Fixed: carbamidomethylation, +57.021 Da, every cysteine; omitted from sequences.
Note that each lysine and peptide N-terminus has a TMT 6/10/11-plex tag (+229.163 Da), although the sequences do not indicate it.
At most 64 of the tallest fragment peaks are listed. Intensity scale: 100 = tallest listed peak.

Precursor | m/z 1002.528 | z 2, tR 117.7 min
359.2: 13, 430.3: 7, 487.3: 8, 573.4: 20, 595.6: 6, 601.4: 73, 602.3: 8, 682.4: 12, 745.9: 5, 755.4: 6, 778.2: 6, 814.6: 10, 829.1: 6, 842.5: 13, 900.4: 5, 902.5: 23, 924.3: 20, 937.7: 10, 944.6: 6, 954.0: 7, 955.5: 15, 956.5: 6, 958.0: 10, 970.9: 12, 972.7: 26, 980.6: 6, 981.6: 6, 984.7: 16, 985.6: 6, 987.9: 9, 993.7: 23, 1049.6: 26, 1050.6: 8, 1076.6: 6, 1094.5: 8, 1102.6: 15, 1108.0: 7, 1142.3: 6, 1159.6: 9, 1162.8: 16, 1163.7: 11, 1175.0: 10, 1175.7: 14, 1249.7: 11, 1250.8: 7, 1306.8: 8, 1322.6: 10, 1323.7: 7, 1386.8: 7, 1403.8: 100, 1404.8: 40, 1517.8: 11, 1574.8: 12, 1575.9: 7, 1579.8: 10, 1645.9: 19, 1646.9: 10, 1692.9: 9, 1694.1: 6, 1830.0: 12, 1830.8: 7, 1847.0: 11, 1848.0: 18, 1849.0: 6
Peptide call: EAGNPGSLFGYSVALHR, probability 99%
PTMs: only the fixed ones; Share of listed intensity explained: 71%; Backbone bonds with an ion: 15 of 16; Protein: Integrin alpha-3 (ITGA3, P26006); Position in protein: 44-60; Protein's organism: Homo sapiens; Observed mass: 2003.041 Da; Residues whose order the peaks leave open: V13-A14
Ion assignments:
b1	359.2
b2	430.3
b3	487.3
a4	573.4
y5	595.6
b4	601.4
b4 13C	602.3
y6	682.4
b6	755.4
b7	842.5
y8	902.5
b8	955.5
b8 13C	956.5
precursor-H2O++	993.7
y9	1049.6
y9 13C	1050.6
b9	1102.6
b10	1159.6
y10	1162.8
y10 13C	1163.7
y11	1249.7
y11 13C	1250.8
y12	1306.8
b11	1322.6
b11 13C	1323.7
y13-NH3	1386.8
y13	1403.8
y13 13C	1404.8
y14	1517.8
y15	1574.8
y15 13C	1575.9
b14	1579.8
y16	1645.9
y16 13C	1646.9
b15	1692.9
b15 13C	1694.1
b16	1830.0
b16 13C	1830.8

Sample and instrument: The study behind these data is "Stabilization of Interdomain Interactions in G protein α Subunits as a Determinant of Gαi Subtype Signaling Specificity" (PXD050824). Source organism: Homo sapiens. The sample was digested using trypsin. Instrument and fragmentation method: Orbitrap Fusion, CID. Low-resolution MS/MS; allow 0.5 m/z on fragment masses.